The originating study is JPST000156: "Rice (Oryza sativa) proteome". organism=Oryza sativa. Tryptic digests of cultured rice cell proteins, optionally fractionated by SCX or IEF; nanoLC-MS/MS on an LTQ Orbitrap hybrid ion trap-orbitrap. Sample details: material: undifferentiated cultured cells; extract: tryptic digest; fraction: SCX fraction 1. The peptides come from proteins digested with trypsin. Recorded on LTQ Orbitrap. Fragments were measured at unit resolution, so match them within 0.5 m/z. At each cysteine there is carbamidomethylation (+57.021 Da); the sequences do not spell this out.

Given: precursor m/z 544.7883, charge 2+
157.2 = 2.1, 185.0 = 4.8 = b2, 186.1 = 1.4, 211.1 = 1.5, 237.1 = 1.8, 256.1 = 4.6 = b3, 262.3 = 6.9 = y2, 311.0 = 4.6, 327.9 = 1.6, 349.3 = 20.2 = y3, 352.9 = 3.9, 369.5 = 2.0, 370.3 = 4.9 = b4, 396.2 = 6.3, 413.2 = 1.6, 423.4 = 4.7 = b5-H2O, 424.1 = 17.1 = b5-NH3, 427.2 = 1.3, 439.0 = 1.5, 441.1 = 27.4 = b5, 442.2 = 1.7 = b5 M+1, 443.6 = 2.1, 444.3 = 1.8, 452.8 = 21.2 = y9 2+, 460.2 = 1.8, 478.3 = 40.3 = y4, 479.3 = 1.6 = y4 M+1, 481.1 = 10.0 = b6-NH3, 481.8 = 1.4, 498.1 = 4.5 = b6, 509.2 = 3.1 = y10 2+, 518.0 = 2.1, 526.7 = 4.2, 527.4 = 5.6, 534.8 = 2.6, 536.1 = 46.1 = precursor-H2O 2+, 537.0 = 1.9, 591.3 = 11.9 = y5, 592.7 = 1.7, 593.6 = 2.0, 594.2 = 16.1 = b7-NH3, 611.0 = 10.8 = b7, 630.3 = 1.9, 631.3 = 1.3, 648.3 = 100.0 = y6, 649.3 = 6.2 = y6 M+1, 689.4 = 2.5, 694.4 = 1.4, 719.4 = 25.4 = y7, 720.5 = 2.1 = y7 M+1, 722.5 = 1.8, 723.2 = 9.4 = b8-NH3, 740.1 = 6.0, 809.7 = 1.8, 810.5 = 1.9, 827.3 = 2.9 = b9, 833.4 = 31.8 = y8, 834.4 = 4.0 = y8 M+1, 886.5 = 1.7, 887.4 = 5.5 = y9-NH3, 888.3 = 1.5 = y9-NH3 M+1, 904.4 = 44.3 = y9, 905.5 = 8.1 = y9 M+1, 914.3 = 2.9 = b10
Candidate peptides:
  ALANAGLESSR (99%)
PTMs: none
Elemental formula: C44H77N15O17
Bonds covered: 10 of 10